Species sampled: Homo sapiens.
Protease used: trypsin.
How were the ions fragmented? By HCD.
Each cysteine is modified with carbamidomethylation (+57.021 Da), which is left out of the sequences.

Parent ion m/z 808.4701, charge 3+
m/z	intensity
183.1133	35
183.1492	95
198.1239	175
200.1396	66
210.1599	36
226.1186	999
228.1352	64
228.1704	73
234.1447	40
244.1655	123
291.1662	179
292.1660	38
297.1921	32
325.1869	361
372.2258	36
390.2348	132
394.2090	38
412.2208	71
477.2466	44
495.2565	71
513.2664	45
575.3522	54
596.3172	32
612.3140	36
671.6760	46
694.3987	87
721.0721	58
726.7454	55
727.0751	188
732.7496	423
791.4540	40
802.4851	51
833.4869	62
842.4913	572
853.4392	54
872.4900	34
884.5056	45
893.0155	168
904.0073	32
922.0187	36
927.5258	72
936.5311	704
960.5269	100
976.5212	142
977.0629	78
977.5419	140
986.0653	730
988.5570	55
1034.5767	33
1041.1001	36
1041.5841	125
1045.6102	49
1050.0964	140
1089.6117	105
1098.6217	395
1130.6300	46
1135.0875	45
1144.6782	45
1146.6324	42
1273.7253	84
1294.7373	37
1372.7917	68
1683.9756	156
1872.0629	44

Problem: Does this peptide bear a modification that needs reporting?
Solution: None to report.

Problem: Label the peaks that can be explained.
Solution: 198.12 -> internal PQ-CO, 200.14 -> internal QV-CO, 210.16 -> b2-H2O, 226.12 -> internal PQ, 228.14 -> internal QV, 228.17 -> b2, 234.14 -> y2, 291.17 -> y3, 325.19 -> internal VPQ, 372.23 -> y4-H2O, 390.23 -> y4, 412.22 -> internal PQVS, 513.27 -> internal PQVST, 575.35 -> y6, 732.75 -> y21+++, 802.49 -> y8, 833.49 -> y16-H2O++, 842.49 -> y16++, 884.51 -> y17-NH3++, 893.02 -> y17++, 927.53 -> y18-H2O++, 936.53 -> y18++, 977.06 -> y19-H2O++, 986.07 -> y19++, 1041.58 -> y20-NH3++, 1045.61 -> y10, 1050.10 -> y20++, 1089.61 -> y21-H2O++, 1098.62 -> y21++, 1130.63 -> b22-NH3++, 1144.68 -> y11, 1273.73 -> y12, 1372.79 -> y13, 1683.98 -> y16, 1872.06 -> y18

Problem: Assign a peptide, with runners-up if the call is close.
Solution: KVPQVSTPTLVEVSRNLGKVGSK
Conf.: 99%